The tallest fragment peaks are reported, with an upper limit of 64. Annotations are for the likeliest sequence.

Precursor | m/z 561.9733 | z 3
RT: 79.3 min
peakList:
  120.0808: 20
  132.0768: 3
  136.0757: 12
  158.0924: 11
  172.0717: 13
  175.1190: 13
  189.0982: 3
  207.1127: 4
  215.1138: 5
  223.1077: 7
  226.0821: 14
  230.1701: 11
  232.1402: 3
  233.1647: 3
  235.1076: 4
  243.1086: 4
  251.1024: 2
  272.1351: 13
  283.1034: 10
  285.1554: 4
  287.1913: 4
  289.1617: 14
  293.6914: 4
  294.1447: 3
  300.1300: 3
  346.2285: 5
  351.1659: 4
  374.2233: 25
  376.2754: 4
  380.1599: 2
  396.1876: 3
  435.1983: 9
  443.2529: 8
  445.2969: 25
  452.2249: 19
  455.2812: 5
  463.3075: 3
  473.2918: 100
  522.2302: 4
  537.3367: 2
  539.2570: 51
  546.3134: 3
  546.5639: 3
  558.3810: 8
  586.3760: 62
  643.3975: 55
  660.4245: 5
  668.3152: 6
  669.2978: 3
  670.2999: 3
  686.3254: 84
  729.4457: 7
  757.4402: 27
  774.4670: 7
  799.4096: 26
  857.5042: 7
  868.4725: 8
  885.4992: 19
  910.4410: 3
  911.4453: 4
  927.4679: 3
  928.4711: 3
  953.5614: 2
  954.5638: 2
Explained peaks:
y1	175.12
y2	232.14
y3	289.16
y4	452.22
y5	539.26
y6	686.33
y7	799.41
y8	927.47
b1	287.19
b2	374.22
b3	473.29
b4	586.38
b5	643.40
b6	757.44
b7	885.50
y1-NH3	158.09
y2-NH3	215.11
y3-NH3	272.14
y4-NH3	435.20
y5-NH3	522.23
y6-H2O	668.32
y6-NH3	669.30
y8-NH3	910.44
b3-H2O	455.28
b7-NH3	868.47
a2	346.23
a3	445.30
a4	558.38
a6	729.45
a7	857.50
int(GN)	172.07
int(FS-CO)	207.11
int(SY-CO)	223.11
int(FS)	235.11
int(NQ)	243.11
int(SY)	251.10
int(LGN)	285.16
int(GNQ)	300.13
immonium F	120.08
immonium Y	136.08
tag ion	230.17
y8-NH3 M+1	911.45
y8 M+1	928.47
Proposed sequence: (+229.16)-GSVLGNQLFSYGGR (prob. 0.99)
Mods: a TMT 6/10/11-plex tag on the N-terminus
Monoisotopic mass: 1682.8943 Da
Precursor error: +2.2 ppm
Share of listed intensity explained: 89%
Cleavages seen: 13 of 13
Protein's organism: Drosophila melanogaster
Precursor neutral mass: 1682.898 Da
Residues the ladder does not order: none

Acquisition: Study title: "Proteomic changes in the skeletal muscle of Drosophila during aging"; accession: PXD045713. Source organism: Drosophila melanogaster. Sample conditions: run type: fraction series; strain: w1118; material: thorax (skeletal muscle), male; mixed conditions: age 1 week and 8 weeks; fraction: 7. The protease here was trypsin. These are HCD spectra acquired on Orbitrap Fusion.